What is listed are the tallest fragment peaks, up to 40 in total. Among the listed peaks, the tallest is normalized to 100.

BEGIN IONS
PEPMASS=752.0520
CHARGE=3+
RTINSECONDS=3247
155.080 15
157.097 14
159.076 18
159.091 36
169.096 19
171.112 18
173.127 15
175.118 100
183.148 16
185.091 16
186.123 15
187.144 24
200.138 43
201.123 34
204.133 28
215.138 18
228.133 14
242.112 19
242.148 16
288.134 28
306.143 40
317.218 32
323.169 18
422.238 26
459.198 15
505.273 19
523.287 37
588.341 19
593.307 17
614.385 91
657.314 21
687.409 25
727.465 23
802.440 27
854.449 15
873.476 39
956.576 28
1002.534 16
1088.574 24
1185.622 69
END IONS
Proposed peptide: (cam)-TTWTPPAGVTPSQADVAQTIR (confidence 40%)
Observed mass: 2253.134 Da
Ions assigned: b1 159.08; immonium W 159.09; y1 175.12; y3-H2O(2+) 186.12; int. AGV 228.13; b2-H2O 242.11; int. PPAG 323.17; int. PPAGV 422.24; int. PPAGVT 523.29; y5 588.34; y11(2+) 593.31; y6 687.41; y7 802.44; y17(2+) 854.45; y8 873.48; y10 1088.57; y11 1185.62

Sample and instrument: Taxonomy: Phaeodactylum tricornutum. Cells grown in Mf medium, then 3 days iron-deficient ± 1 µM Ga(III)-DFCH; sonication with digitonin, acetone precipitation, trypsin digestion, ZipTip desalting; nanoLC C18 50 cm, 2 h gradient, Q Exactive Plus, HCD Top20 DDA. The peptides result from digestion with trypsin. Tandem mass spectra were obtained on Q Exactive Plus.